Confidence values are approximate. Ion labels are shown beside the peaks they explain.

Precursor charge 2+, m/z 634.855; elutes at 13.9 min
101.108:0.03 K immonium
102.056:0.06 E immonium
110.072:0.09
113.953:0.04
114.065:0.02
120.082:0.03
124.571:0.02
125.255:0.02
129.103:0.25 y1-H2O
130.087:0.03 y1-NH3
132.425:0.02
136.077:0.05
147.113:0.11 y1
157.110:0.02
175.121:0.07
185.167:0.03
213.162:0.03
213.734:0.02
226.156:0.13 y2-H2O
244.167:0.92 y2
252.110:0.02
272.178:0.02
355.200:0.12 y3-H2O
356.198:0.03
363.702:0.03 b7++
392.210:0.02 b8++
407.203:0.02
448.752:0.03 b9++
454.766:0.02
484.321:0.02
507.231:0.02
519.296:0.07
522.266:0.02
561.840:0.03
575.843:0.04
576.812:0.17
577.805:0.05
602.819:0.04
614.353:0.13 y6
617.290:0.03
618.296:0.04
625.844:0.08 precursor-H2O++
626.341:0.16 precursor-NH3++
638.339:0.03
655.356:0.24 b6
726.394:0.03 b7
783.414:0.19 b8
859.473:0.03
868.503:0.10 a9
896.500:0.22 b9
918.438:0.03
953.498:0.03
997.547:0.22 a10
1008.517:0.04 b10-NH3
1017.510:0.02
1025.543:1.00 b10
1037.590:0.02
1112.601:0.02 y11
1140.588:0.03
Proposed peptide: RQALADAGLEPK
Estimated confidence: 99%
Close rivals: nothing close
Mods: none
Formula: C54H93N17O18
Backbone bonds with an ion: 7 of 11
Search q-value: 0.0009
Observed mass: 1267.695 Da
Peptide ends: one end was not made by the enzyme

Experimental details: The sample was taken from Desulfofundulus sp. TPOSR. The study asks which enzymes a newly isolated thermophilic sulfate reducer uses to oxidise methanol, since its methyl transferase operon is incomplete. Cells were grown with sulfate and methanol, ethanol or lactate as electron donor, in medium with or without cobalt and vitamin B12, and whole-cell proteomes were compared by label-free quantification. Recorded for this sample: strain: TPOSR (DSM 110707); genome: GCF_011393055.1; material: cells; treatment: methanol (20 mM) as electron donor; time: mid-exponential phase. Peptides were generated by digestion with trypsin. Acquired on Orbitrap Exploris 480 with HCD.